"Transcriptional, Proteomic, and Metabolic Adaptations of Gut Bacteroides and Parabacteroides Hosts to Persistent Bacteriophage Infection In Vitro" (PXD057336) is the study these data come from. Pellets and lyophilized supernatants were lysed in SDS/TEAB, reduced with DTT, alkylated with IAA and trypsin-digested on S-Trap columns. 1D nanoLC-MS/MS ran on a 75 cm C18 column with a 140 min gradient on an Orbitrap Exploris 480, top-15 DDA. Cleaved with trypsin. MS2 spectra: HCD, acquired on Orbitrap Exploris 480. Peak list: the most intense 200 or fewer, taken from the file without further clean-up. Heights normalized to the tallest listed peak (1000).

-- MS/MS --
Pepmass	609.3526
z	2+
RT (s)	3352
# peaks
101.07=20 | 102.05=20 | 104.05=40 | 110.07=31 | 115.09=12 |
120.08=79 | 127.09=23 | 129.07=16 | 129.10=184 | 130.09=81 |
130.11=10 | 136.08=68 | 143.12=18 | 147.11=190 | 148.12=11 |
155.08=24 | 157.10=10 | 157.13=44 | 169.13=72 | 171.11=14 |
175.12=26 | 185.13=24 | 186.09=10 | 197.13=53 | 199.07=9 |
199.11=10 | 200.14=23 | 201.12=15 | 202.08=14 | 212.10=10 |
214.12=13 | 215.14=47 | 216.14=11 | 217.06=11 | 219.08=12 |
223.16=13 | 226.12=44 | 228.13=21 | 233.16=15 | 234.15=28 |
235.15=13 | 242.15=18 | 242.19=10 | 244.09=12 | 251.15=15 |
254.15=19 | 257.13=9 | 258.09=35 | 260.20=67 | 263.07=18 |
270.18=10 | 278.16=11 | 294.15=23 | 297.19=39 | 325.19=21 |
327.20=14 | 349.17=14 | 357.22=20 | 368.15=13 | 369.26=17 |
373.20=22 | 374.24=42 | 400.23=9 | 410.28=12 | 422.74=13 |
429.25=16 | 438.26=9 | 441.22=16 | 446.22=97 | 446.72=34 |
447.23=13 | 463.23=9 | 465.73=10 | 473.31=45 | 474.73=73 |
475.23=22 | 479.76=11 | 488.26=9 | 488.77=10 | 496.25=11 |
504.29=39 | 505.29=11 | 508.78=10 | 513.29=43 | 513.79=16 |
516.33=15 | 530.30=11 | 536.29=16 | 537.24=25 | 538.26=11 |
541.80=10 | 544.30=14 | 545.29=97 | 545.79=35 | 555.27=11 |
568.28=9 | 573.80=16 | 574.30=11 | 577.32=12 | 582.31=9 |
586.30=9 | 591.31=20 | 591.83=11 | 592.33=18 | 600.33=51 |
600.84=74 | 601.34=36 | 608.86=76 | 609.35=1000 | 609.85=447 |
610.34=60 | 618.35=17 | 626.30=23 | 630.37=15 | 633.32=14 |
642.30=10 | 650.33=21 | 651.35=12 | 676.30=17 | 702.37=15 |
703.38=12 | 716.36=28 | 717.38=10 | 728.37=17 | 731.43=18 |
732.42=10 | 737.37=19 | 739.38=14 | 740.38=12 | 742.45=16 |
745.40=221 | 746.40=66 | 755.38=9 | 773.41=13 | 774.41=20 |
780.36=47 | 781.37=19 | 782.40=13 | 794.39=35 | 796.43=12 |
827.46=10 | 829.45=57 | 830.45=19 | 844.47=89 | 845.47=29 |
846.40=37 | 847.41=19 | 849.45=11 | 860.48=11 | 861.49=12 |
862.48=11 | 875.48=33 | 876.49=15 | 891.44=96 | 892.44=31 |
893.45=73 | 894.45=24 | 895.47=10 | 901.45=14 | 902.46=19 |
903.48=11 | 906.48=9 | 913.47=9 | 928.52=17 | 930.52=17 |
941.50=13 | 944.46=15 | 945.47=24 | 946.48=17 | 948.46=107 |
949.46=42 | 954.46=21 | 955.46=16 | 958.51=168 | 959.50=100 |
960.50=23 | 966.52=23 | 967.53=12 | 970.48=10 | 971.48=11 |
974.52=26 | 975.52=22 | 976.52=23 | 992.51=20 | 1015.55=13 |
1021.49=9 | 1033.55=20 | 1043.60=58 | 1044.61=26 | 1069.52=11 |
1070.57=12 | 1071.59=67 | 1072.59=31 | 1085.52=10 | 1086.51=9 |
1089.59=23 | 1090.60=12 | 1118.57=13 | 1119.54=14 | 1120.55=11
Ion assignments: 609.35 [parent^2]; 609.85 [parent^2 13C]; 745.40 [b6]; 147.11 [y1]; 129.10 [y1-H2O]; 958.51 [b8]; 844.47 [b7]; 130.09 [y1-NH3]; 120.08 [Imm-F]; 600.84 [parent-NH3^2]; 1071.59 [b9]; 260.20 [y2]; 746.40 [b6 13C]; 1043.60 [a9]; 473.31 [y4]; 374.24 [y3]; 601.34 [parent-NH3^2 13C]; 1072.59 [b9 13C]; 845.47 [b7 13C]; 1044.61 [a9 13C]; 373.20 [b6^2]; 357.22 [y3-NH3]; 369.26 [b3]; 930.52 [a8]; 728.37 [b6-NH3]; 630.37 [b5]; 516.33 [b4]; 327.20 [VNL internal]; 422.74 [b7^2]; 479.76 [b8^2]; 849.45 [y7]; 148.12 [y1 13C]; 130.11 [y1-H2O 13C]; 242.19 [y2-H2O]
Potential peptides:
* RVLFNDVNLK: 99%
Formula: C55H92N16O15
Mass error: -1.8 ppm
Explained intensity: 46%
Bond coverage: 7 of 9
Order not fixed by the main ion series: R1-L3